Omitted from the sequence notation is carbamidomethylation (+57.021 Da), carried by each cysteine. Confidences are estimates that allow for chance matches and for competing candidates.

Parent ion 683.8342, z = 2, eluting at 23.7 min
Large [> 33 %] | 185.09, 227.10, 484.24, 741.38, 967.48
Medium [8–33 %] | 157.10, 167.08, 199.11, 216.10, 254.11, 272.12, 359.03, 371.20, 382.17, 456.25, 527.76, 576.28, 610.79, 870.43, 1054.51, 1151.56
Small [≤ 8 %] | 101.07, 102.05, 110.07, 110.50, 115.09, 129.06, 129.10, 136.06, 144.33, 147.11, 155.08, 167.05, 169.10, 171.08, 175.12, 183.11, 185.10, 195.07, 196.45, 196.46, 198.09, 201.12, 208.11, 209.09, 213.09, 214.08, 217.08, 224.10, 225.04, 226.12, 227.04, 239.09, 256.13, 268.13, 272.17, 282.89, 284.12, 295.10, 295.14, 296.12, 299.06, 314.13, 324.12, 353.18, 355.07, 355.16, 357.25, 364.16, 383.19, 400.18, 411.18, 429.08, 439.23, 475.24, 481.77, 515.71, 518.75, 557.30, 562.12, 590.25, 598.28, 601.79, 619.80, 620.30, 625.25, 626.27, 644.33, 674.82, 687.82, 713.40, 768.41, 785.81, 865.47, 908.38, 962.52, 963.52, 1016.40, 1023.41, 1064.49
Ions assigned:
101.07: a2
102.05: immonium E
129.06: b2
157.10: internal SP-CO
167.08: internal SP-H2O
175.12: y1
185.09: internal SP
198.09: b3-H2O
199.11: internal TP
209.09: internal PE-H2O
216.10: b3
227.10: internal PE
254.11: internal SPS-H2O
272.12: internal SPS
272.17: y2
295.14: b4-H2O
296.12: internal SPE-H2O
314.13: internal SPE
371.20: y7(2+)
382.17: b5-H2O
383.19: internal PSTP
400.18: b5
411.18: internal PSPE
439.23: y4-NH3
456.25: y4
475.24: y9-H2O(2+)
484.24: y9(2+)
518.75: y10-H2O(2+)
527.76: y10(2+)
557.30: y5
576.28: y11(2+)
598.28: a7
610.79: y12-H2O(2+)
619.80: y12(2+)
620.30: y12(2+) iso1
626.27: b7
644.33: y6
674.82: parent-H2O(2+)
741.38: y7
870.43: y8
967.48: y9
1054.51: y10
1151.56: y11
ID: AGSPSPEPSTPSPR
Confidence: confident
Chemical formula: C57H91N17O22; Matched intensity: 72%; Cleavages seen: 11 of 13; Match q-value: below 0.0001; Source protein: BCL11 transcription factor B b (bcl11bb, A0A671UXE9); Position in protein: 30-43; Precursor neutral mass: 1365.654 Da; Order not shown by the fragments: A1-G2, P11-S12

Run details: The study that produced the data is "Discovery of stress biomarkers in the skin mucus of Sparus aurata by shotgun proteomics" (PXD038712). Species of origin: Sparus aurata. Conditions of this sample: material: skin mucus; treatment: hypoxia. enzyme=trypsin. Spectra from Q Exactive.